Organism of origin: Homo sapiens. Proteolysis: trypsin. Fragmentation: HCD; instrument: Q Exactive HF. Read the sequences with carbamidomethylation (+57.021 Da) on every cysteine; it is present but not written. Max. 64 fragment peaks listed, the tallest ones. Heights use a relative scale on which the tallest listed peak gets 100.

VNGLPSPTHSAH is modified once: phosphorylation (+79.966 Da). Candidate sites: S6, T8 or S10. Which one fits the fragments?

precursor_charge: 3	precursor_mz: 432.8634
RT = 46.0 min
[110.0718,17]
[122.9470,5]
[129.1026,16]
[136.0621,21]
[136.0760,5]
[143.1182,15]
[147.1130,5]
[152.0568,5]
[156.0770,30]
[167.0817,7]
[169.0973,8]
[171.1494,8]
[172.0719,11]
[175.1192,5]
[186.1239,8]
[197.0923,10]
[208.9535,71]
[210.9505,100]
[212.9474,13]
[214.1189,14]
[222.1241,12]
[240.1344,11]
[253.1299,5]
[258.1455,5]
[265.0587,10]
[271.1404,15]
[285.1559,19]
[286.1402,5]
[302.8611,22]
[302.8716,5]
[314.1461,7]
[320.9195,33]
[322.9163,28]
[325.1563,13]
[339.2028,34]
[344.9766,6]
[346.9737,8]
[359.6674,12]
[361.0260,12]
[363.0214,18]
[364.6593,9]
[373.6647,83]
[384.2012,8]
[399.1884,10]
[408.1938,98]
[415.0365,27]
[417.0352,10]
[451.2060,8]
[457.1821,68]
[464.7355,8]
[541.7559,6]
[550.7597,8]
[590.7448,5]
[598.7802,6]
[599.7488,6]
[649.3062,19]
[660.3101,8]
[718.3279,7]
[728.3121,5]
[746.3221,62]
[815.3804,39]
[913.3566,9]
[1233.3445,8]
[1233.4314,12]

It sits on S6: VNGLPS(+79.97)PTHSAH. There is a fit between y6^2+ at 325.1563 and y6 at 649.3062 and S6, and none between y6^2+ at 325.1563 and y6 at 649.3062 and T8. S6 accounts for y6^2+ at 325.1563, y4 at 451.2060 and y6 at 649.3062, which S10 cannot do.

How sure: high, 99%
Fragment assignments: 110.0718 H immonium, 156.0770 y1, 186.1239 a2, 197.0923 b2-17, 214.1189 b2, 253.1299 b3-18, 271.1404 b3, 285.1559 NGL internal, 314.1461 y3, 325.1563 y6^2+, 359.6674 y7-98^2+, 408.1938 y8-98^2+, 451.2060 y4, 457.1821 y8^2+, 464.7355 y9-98^2+, 590.7448 y11-17^2+, 649.3062 y6, 718.3279 y7-98, 815.3804 y8-98, 913.3566 y8